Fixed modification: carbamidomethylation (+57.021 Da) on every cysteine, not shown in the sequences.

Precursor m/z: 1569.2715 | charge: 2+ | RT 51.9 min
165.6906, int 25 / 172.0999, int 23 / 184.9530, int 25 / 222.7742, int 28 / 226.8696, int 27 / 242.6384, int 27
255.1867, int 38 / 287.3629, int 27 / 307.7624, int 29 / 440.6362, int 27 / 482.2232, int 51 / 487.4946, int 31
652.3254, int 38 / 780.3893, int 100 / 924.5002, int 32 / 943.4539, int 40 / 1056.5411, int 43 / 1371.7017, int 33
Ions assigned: [(482.2232, "y4"), (652.3254, "y6 +GI"), (780.3893, "y8 +GA"), (943.4539, "y9 +Y"), (1056.5411, "y10 +L")]
Best candidate: YNGDVSSLASPFVTLTDSNILYGAGIGYDK (prob. 0.60)

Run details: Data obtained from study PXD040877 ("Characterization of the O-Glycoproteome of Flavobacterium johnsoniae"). The sample was taken from Flavobacterium johnsoniae UW101. Sample conditions: strain: UW101; extract: SDS-PAGE gel bands, trypsin digest. The proteins underwent trypsin digestion. The measurements were made on Orbitrap Fusion Lumos.